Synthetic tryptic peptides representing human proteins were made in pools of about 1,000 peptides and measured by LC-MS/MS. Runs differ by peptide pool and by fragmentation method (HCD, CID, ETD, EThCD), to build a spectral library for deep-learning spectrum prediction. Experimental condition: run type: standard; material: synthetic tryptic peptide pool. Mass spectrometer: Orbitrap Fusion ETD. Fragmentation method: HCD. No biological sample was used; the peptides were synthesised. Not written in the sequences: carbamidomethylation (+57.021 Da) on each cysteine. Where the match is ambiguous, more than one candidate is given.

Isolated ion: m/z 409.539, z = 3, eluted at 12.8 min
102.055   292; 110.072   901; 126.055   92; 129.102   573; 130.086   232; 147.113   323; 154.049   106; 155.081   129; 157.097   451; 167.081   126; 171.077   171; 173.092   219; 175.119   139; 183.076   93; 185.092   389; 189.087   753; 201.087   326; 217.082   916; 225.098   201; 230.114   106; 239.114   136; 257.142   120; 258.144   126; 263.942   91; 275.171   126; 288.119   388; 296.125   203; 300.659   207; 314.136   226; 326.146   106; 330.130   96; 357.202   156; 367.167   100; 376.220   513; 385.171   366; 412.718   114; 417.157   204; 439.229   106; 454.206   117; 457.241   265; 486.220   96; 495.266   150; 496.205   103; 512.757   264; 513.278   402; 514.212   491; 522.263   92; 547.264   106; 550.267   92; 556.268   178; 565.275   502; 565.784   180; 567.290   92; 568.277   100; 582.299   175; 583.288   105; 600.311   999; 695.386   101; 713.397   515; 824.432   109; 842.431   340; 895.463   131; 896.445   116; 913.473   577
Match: PSEAEISHTQK (confidence 0.99)
Calculated monoisotopic mass: 1225.5939 Da; Intensity explained: 93%; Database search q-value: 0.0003; Precursor neutral mass: 1225.595 Da
Matched peaks: 600.311 [y5]; 217.082 [int(SE)]; 110.072 [imm H]; 189.087 [int(SE-28)]; 913.473 [y8]; 129.102 [y1-18]; 713.397 [y6]; 376.220 [y3]; 565.275 [y10^2]; 514.212 [b5]; 157.097 [a2]; 513.278 [y4]; 185.092 [b2]; 288.119 [int(SEA)]; 385.171 [b4]; 842.431 [y7]; 201.087 [int(EA)]; 147.113 [y1]; 102.055 [imm E]; 457.241 [y8^2]; 512.757 [y9-18^2]; 130.086 [y1-17]; 314.136 [b3]; 173.092 [int(EA-28)]; 300.659 [y5^2]; 417.157 [int(SEAE)]; 296.125 [b3-18]; 225.098 [int(SH)]; 565.784 [y10^2 isotope]; 556.268 [y10-18^2]; 582.299 [y5-18]; 357.202 [y6^2]; 495.266 [y4-18]; 239.114 [int(HT)]; 895.463 [y8-18]; 258.144 [y2-17]; 275.171 [y2]; 167.081 [b2-18]; 257.142 [y4^2]; 454.206 [int(SHTQ)]; 896.445 [y8-17]; 412.718 [y7-18^2]; 824.432 [y7-18]; 326.146 [int(SHT)]; 439.229 [int(ISHT)]; 230.114 [int(TQ)]; 583.288 [y5-17]; 496.205 [b5-18]; 695.386 [y6-18]; 367.167 [b4-18]; 330.130 [int(EAE)]; 486.220 [a5]; 183.076 [int(EA-18)]